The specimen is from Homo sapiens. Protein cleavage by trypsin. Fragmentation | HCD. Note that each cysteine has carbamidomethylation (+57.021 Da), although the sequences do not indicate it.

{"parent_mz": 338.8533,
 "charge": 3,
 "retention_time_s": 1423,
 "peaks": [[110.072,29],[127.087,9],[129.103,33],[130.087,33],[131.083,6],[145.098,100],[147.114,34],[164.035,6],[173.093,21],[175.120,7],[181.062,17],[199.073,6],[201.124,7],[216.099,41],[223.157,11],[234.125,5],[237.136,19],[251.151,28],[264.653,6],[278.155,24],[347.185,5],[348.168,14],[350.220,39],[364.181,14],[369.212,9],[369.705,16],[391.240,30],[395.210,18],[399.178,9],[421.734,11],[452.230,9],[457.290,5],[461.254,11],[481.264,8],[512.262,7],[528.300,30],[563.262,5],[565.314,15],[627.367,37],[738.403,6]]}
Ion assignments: 147.114 (y1), 278.155 (y2), 391.240 (y3), 528.300 (y4), 264.653 (y4(2+)), 627.367 (y5), 421.734 (y7(2+)), 173.093 (b2), 129.103 (y1-18), 130.087 (y1-17), 738.403 (y6-17), 369.705 (y6-17(2+)), 145.098 (a2), 216.099 (int SQ), 223.157 (int HL-28), 237.136 (int VH), 251.151 (int HL), 350.220 (int VHL), 452.230 (int SQVH), 481.264 (int VHLM), 110.072 (imm(H))
Sequences that fit: {"TASQVHLMK": 0.99}
Modifications: none | Chemical formula: C43H75N13O13S | Monoisotopic mass: 1013.5328 Da | Explained intensity: 76% | Taxon: Homo sapiens | Neutral mass: 1013.538 Da | Order not shown by the fragments: T1-A2, S3-Q4